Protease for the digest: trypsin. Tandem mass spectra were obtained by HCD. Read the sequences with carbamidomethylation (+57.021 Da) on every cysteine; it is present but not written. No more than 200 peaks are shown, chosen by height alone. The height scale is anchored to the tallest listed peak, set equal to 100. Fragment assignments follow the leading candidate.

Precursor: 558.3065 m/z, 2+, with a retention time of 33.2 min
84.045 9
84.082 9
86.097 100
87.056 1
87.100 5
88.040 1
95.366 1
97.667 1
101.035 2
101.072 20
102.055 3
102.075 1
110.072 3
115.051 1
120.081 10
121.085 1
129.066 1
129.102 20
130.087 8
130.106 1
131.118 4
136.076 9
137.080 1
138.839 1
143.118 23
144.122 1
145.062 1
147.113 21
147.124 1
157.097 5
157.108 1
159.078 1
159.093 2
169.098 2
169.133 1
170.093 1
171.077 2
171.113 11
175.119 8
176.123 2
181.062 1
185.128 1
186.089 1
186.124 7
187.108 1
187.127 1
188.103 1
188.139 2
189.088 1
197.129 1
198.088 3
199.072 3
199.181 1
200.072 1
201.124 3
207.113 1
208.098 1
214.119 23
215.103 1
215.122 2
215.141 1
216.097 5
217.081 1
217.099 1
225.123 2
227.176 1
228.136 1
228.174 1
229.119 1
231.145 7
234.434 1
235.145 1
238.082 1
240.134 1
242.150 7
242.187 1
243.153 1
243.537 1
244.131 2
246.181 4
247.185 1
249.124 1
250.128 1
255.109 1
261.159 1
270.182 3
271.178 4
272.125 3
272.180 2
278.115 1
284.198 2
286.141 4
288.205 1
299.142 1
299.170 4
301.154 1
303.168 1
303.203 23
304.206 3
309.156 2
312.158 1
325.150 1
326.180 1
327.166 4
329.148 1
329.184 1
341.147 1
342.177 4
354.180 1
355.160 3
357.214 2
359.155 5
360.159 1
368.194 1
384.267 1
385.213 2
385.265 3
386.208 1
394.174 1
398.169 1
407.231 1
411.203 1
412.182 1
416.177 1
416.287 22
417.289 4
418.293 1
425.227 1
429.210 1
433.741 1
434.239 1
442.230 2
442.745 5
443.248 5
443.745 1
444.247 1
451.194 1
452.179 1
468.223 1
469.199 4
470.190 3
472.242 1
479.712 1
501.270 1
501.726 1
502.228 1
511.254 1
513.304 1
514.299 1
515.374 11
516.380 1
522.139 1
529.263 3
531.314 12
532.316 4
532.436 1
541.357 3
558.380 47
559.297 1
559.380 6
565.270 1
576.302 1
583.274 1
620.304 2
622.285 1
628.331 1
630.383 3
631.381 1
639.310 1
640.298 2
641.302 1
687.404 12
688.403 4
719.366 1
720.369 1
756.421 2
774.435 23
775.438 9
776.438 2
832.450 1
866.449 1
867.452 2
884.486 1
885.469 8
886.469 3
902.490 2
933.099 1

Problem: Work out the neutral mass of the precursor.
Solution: The expression (m/z − 1.00728) × 2 evaluates to 1114.598 Da.

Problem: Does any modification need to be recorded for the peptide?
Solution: Affirmative: carbamylation on the N-terminus.

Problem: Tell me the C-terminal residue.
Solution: Residue: lysine (K).

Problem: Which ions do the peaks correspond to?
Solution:
ion	m/z
immonium L/I	86.10
y8	774.44
internal IG-28	143.12
b2	214.12
y3	303.20
y4	416.29
y1	147.11
immonium Q	101.07
y1-18	129.10
y7	687.40
y5	531.31
internal IG	171.11
immonium K-17	84.08
y8 isotope	775.44
immonium Q-17	84.05
y9-17	885.47
y1-17	130.09
internal LQ	242.15
a2	186.12
internal SGVD	359.16
internal GV	157.10
y9-18^2+	442.75
internal QS	216.10
immonium L/I isotope	87.10
y9-18^2+ isotope	443.25
y4 isotope	417.29
y2	246.18
y7 isotope	688.40
b3	342.18
y5 isotope	532.32
internal DIG	286.14
y9-17 isotope	886.47
internal GVD	272.13
y6	630.38
internal DI-28	201.12
internal IGV	270.18
y3 isotope	304.21
internal QS-18	198.09
y9	902.49
b1	101.04
y8-18	756.42
y8 2nd isotope	776.44
internal SGV	244.13
b2 isotope	215.12
internal DI	229.12
internal SGVD isotope	360.16
y1-18 isotope	130.11
b4-18	411.20
internal QS isotope	217.10
internal VD	215.10
internal LQS	329.18
b4	429.21
b4-17	412.18
internal IG-28 isotope	144.12
y5-18	513.30
y2 isotope	247.19
internal QS-28	188.10
b5-18	468.22
immonium D	88.04
y4 2nd isotope	418.29
internal LQ isotope	243.15
b3-17	325.15
y9-18	884.49
a2 isotope	187.13
y6 isotope	631.38
internal SG	145.06
internal VD-28	187.11
immonium Q isotope	102.08

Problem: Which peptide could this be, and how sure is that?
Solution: (+43.01)-GLQSGVDIGVK (prob. 99%)

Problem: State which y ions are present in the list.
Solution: y1, y2, y3, y4, y5, y6, y7, y8 and y9.

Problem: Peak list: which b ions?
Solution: b1, b2, b3 and b4.

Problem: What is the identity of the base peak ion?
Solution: m/z 86.097, ion immonium L/I, the immonium ion of leucine or isoleucine.